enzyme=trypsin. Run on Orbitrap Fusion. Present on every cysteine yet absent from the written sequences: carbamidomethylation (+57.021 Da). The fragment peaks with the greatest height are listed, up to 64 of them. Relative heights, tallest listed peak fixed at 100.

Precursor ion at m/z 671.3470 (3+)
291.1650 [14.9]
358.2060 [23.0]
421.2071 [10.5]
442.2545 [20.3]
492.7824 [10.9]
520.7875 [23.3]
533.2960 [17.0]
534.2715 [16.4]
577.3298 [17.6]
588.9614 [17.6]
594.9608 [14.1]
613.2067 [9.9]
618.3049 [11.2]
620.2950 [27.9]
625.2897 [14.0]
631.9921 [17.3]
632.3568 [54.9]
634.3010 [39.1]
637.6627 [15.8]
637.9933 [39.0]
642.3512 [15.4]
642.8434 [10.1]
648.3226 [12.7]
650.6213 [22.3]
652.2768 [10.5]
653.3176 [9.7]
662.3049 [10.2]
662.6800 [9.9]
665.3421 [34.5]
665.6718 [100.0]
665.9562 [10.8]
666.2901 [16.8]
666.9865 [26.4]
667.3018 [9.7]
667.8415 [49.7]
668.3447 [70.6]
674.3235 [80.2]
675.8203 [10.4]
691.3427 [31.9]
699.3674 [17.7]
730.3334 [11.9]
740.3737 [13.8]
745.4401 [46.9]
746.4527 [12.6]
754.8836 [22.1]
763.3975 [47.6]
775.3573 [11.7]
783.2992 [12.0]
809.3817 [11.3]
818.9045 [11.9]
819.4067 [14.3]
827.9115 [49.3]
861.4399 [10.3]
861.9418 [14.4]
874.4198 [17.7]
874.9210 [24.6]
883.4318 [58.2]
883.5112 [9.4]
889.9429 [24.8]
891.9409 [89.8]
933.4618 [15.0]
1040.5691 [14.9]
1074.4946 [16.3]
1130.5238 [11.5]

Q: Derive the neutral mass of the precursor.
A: 2011.019 Da. Working: subtract the proton mass 1.00728 from the m/z, then multiply by 3.

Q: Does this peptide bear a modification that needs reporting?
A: No, none to report.

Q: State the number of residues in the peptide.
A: The peptide is 18 residues long.

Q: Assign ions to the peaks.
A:
| m/z | ion |
|---|---|
| 291.1650 | y3 +GSK |
| 533.2960 | y5 +IE |
| 632.3568 | y6 +V |
| 745.4401 | y7 +I |
| 1040.5691 | y10 +GTH |
| 520.7875 | y10^2+ |
| 577.3298 | y11^2+ +L |
| 699.3674 | y13^2+ +DE |
| 763.3975 | y14^2+ +Q |
| 827.9115 | y15^2+ +E |
| 891.9409 | y16^2+ +Q |
| 594.9608 | y16^3+ |
| 637.6627 | y17^3+ +K |
| 358.2060 | b3 +TKQ |
| 730.3334 | b6 +EQD |
| 1130.5238 | b10 |
| 634.3010 | b11^2+ +H |
| 740.3737 | b13^2+ +IV |
| 861.4399 | b15^2+ +IE |
| 889.9429 | b16^2+ +G |
| 933.4618 | b17^2+ +S |
| 754.8836 | y14-NH3^2+ |
| 818.9045 | y15-H2O^2+ |
| 819.4067 | y15-NH3^2+ |
| 883.4318 | y16-NH3^2+ |
| 625.2897 | b11-H2O^2+ |
| 665.3421 | precursor-H2O^3+ |
| 665.6718 | precursor-NH3^3+ |
| 861.9418 | b15^2+ isotope |

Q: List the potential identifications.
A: TKQEQDELGTHIVIEGSK [99%]